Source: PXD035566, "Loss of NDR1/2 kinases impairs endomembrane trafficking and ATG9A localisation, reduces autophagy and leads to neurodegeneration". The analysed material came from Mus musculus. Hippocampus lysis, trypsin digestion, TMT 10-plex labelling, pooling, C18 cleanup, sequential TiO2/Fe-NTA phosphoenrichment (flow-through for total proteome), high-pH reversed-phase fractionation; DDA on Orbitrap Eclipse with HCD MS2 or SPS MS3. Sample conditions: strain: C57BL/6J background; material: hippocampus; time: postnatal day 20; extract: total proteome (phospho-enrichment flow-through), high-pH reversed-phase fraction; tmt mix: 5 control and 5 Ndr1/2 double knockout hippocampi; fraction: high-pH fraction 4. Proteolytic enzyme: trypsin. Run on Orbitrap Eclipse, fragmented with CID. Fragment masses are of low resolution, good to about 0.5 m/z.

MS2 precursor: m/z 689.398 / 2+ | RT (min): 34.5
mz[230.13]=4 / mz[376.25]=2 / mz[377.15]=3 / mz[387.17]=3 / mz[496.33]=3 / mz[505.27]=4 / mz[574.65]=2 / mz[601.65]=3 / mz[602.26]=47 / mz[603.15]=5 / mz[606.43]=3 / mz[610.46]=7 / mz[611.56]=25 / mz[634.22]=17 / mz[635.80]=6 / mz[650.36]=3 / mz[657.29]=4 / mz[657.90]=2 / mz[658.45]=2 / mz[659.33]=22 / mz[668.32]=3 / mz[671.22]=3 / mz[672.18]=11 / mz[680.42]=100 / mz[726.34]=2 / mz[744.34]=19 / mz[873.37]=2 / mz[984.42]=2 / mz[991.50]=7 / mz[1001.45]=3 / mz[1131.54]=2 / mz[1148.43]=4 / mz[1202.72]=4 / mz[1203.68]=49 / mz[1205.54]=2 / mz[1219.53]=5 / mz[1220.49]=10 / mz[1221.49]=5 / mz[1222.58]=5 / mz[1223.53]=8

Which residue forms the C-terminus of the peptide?
It is arginine (R).

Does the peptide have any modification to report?
Yes. The peptide carries the following: a TMT 6/10/11-plex tag on the N-terminus and a TMT 6/10/11-plex tag on K4.

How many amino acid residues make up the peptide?
Length: 7 residues.

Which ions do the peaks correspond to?
680.42: p-H2O++, 1203.68: b6, 602.26: b6++, 744.34: y4, 634.22: b3, 991.50: b4, 505.27: b2, 1001.45: y6, 387.17: y3, 377.15: b1, 873.37: y5, 984.42: y6-NH3, 726.34: y4-H2O

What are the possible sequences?
[TMT6plex]-FQEK[TMT6plex]PDR
Reliability: confident, 98%
Lower-ranked matches: none

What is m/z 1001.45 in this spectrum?
m/z 1001.45: y6, the last 6 residues (QEKPDR), charge 1+.

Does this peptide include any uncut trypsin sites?
None.

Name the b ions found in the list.
b1, b2, b3, b4 and b6.

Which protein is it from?
Secernin-1 (Scrn1, Q9CZC8), residues 337 to 343.